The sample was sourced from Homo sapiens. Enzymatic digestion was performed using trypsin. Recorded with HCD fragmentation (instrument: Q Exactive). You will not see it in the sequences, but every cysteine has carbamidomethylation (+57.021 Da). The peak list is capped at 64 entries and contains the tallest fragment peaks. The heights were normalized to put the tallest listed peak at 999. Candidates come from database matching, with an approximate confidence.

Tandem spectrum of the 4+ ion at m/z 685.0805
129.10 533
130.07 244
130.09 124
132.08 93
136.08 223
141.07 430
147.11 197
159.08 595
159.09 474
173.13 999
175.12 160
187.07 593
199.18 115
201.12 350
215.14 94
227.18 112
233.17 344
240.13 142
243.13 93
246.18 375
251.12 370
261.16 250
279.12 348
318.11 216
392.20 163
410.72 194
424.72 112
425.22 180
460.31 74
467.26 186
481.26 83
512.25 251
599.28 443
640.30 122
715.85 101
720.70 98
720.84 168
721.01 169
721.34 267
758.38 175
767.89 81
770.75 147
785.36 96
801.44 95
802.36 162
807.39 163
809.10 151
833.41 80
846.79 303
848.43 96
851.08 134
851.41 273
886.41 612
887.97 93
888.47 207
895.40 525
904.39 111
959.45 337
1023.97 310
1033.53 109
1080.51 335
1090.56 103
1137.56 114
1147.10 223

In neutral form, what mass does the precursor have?
2736.293 Da, from (m/z − 1.00728) × 4.

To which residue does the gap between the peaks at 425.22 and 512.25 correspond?
The step is 87.03; serine (S) has residue mass 87.03 and matches it.

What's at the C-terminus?
Arginine, i.e. R.

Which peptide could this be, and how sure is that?
  GEMFILEKGEYPRWN[Deamidated]TWSSSYR | 95%

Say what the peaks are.
imm Y: 136.08
a2+: 159.08
imm W: 159.09
y1+: 175.12
b2+: 187.07
internal-IL-CO: 199.18
internal-LE-CO: 215.14
internal-IL: 227.18
internal-FI-CO: 233.17
internal-LE: 243.13
internal-MF-CO: 251.12
internal-FI: 261.16
internal-MF: 279.12
b3+: 318.11
internal-MFI: 392.20
y3+: 425.22
y4+: 512.25
y5+: 599.28
b11-H2O++: 640.30
y11++: 720.84
y11++ iso1: 721.34
y18+++: 758.38
y6+: 785.36
y19+++: 807.39
y20+++: 851.08
y20+++ iso1: 851.41
y7+: 886.41
y14++: 895.40
y15++: 959.45
y16++: 1023.97
y17++: 1080.51

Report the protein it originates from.
Beta-crystallin B1 (CRYBB1, P53674), residues 111 to 132.

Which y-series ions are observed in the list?
y1, y3, y4, y5, y6, y7, y11, y14, y15, y16, y17, y18, y19 and y20.